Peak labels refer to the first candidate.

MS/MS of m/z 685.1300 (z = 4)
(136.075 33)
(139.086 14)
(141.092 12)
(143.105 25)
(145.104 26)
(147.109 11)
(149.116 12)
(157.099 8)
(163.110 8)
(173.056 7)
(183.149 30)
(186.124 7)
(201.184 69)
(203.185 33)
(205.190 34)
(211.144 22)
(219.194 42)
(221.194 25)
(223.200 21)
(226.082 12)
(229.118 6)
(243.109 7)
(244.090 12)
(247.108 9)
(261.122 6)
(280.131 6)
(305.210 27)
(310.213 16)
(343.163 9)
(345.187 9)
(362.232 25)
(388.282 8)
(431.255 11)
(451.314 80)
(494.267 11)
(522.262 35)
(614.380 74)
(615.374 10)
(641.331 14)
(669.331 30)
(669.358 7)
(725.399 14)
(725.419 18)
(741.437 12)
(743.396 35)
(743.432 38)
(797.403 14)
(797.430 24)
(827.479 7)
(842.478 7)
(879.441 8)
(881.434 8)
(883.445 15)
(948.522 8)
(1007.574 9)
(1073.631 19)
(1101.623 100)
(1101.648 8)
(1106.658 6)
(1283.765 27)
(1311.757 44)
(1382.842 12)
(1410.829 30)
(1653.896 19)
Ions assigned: y_1 451.314, y_2 614.380, y_3 743.432, y_4 842.478, b_1 362.232, b_2 522.262, b_3 669.331, b_4 1101.623, b_6 1311.757, b_7 1410.829, b_8^2 741.437, b_10 1653.896, b_10^2 827.479, b_12^2 948.522, y_3-H2O 725.419, a_2 494.267, a_3 641.331, a_4 1073.631, a_6 1283.765, a_7 1382.842, internal GD 173.056, internal PI-CO 183.149, internal PI 211.144, internal VE 229.118, internal QN 243.109, internal DQ 244.090, internal PIV 310.213, imm. Y 136.075, cleaved tag 305.210
Putative peptide: (itraq8)-GC(cam)FK(itraq8)PIVAGDQNVEYK(itraq8) (confident, 99%)
Calculated mass: 2736.5037 Da
Matched intensity: 57%
Bond coverage: 12 of 15
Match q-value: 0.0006
Organism: Felis catus

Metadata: Species sampled: Felis catus. Sample details: time: 7 days post-infection. The protease used was trypsin. Data were collected on TripleTOF 5600.